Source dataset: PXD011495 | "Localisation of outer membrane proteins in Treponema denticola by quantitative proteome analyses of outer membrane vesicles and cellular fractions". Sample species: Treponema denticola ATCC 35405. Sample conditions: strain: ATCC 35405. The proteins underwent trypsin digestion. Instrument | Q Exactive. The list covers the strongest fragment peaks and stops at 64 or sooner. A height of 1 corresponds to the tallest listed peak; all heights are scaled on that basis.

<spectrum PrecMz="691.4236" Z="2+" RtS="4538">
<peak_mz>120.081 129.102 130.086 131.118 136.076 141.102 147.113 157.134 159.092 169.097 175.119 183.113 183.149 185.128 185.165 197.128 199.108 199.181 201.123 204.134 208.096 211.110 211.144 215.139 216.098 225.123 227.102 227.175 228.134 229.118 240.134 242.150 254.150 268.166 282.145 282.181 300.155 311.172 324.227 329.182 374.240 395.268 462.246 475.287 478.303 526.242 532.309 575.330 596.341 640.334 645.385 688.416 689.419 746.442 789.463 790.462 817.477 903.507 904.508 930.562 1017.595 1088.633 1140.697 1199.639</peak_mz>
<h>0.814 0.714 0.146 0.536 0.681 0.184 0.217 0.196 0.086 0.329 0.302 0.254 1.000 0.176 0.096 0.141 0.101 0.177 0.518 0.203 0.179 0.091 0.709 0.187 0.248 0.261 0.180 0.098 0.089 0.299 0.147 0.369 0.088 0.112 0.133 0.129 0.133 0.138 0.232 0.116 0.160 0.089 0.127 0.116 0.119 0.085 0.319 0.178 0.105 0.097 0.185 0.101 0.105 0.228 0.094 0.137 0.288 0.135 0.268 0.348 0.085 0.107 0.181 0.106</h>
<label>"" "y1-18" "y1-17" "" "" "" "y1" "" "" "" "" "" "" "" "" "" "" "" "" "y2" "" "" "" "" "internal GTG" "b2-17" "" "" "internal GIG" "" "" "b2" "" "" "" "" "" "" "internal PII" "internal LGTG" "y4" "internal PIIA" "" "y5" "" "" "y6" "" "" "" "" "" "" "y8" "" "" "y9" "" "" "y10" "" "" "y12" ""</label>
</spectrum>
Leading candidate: LQPIIATLGTGIGK (99%)
Mods: none | Calculated mass: 1380.8341 Da | Share of listed intensity explained: 30% | Cleavages seen: 9 of 13 | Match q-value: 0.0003 | Species: Treponema denticola | Precursor neutral mass: 1380.833 Da